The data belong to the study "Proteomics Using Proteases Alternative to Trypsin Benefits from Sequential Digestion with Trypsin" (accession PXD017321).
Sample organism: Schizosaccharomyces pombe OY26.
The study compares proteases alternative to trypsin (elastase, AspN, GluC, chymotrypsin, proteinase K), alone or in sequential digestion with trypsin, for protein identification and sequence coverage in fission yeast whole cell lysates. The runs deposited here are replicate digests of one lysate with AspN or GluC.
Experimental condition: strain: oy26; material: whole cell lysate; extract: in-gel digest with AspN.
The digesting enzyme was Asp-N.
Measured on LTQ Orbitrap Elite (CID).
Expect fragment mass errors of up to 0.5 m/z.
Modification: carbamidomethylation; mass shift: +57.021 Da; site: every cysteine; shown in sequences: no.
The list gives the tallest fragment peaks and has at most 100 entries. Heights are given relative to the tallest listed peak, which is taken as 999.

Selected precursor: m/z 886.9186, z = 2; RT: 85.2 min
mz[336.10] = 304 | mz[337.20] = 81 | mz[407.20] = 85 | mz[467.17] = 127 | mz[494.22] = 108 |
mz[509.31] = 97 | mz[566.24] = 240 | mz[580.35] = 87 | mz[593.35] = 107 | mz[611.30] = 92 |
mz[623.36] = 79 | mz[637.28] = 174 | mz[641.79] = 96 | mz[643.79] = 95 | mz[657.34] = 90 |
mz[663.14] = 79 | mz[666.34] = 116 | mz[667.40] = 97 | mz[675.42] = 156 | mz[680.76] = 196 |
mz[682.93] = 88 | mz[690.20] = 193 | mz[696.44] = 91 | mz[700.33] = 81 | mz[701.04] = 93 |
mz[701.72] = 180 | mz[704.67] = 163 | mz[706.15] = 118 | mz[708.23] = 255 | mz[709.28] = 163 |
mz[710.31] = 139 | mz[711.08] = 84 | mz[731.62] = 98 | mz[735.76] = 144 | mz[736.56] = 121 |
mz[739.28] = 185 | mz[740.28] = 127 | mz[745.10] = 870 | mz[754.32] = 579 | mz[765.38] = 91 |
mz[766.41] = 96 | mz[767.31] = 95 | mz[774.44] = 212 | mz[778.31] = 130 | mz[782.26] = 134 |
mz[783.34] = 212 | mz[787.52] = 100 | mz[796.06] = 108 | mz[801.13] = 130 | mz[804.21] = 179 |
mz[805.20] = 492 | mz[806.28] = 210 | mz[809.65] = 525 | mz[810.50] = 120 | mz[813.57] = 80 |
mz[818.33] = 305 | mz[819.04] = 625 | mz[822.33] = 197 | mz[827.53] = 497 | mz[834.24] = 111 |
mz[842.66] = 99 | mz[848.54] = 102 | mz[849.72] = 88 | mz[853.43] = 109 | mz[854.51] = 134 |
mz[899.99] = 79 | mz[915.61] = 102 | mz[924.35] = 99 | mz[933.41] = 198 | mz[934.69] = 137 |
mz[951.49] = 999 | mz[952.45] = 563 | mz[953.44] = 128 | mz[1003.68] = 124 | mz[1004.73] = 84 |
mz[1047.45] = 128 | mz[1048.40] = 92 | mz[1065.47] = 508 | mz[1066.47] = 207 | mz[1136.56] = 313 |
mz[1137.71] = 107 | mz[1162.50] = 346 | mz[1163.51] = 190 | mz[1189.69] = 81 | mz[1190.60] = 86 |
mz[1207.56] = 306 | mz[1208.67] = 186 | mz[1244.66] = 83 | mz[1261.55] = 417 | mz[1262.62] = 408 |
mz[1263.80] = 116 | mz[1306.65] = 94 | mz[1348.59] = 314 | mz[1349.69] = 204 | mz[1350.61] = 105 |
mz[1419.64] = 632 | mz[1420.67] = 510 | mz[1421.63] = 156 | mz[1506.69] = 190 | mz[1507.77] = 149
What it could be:
  DYGMVAANPSRVSASFT - 0.99
Elemental formula: C76H117N21O26S; Theoretical neutral mass: 1771.8199 Da; Precursor mass error: +1.5 ppm; Explained intensity: 48%; Bonds covered: 13 of 16; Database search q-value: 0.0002; Taxon: Schizosaccharomyces pombe
Marked peaks:
| m/z | ion |
|---|---|
| 336.10 | b3 |
| 407.20 | y4-H2O |
| 467.17 | b4 |
| 494.22 | y5-H2O |
| 566.24 | b5 |
| 611.30 | y6 |
| 637.28 | b6 |
| 690.20 | b7-H2O |
| 708.23 | b7 |
| 804.21 | b8-H2O |
| 822.33 | b8 |
| 827.53 | b16++ |
| 854.51 | y8 |
| 933.41 | y9-H2O |
| 951.49 | y9 |
| 952.45 | y9 13C |
| 1047.45 | y10-H2O |
| 1048.40 | y10-H2O 13C |
| 1065.47 | y10 |
| 1066.47 | y10 13C |
| 1136.56 | y11 |
| 1137.71 | y11 13C |
| 1162.50 | b11 |
| 1163.51 | b11 13C |
| 1207.56 | y12 |
| 1208.67 | y12 13C |
| 1261.55 | b12 |
| 1262.62 | b12 13C |
| 1306.65 | y13 |
| 1348.59 | b13 |
| 1349.69 | b13 13C |
| 1419.64 | b14 |
| 1420.67 | b14 13C |
| 1506.69 | b15 |
| 1507.77 | b15 13C |